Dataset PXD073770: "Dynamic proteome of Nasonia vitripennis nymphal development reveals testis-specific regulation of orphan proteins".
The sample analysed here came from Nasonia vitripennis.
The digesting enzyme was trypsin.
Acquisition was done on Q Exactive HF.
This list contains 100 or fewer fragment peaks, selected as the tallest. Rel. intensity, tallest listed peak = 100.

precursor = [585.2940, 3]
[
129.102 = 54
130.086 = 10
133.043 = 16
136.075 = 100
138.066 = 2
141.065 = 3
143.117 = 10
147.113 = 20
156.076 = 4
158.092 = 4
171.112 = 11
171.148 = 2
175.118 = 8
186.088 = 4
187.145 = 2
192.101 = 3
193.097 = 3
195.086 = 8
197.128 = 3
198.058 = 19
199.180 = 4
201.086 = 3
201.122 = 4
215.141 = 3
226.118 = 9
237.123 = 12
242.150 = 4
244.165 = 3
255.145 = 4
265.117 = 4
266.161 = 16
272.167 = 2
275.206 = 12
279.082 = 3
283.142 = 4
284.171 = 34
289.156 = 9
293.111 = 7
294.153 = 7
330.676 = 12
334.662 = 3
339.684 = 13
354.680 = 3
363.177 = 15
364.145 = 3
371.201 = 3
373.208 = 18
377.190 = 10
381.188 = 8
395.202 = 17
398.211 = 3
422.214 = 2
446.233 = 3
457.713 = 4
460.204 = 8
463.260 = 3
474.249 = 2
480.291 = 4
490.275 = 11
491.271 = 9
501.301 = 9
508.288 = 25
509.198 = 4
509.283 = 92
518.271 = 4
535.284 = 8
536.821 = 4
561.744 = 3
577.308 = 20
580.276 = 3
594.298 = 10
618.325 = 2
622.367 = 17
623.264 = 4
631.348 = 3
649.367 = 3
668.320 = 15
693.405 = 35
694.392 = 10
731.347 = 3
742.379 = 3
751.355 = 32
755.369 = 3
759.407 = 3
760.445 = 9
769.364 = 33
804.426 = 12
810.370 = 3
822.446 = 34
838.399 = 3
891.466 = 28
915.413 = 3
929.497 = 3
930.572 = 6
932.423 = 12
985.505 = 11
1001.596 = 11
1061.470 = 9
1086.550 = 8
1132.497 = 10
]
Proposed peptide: HGVTIC[+57.0215]TYEALPQHK
P(correct): 99%
Could also be: none in contention
Elemental formula: C77H120N22O23S
Monoisotopic mass: 1752.8617 Da
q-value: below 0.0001
Protein: PITH domain-containing protein (A0A7M7QQ03)
Neutral mass: 1752.860 Da
Order not shown by the fragments: H1-G2, P12-Q13
Peaks accounted for: y1+ +K 147.113, y2+ +H 284.171, y4+ +PQ 509.283, y4++ 255.145, y5+ +L 622.367, y6+ +A 693.405, y7+ +E 822.446, y8+ +Y 985.505, y9+ +T 1086.550, b2+ +HG 195.086, b3+ +V 294.153, b4+ +T 395.202, b5+ +I 508.288, b6+ +C[+57.0215] 668.320, b6++ 334.662, b7+ +T 769.364, b8+ +Y 932.423, b9+ +E 1061.470, b10+ +A 1132.497, y1-H2O+ 129.102, y1-NH3+ 130.086, y4-H2O+ 491.271, y7-H2O+ 804.426, b4-H2O+ 377.190, b5-H2O+ 490.275, b7-H2O+ 751.355, b8-H2O++ 457.713, a3+ 266.161, a5+ 480.291, internal TI-CO 187.145, internal TI-H2O 197.128, internal EA 201.086, internal VT 201.122, internal TI 215.141, internal PQ 226.118, internal TY-CO 237.123, internal TY 265.117, internal YE 293.111, internal PQH 363.177, imm C(cam) 133.043, imm Y 136.075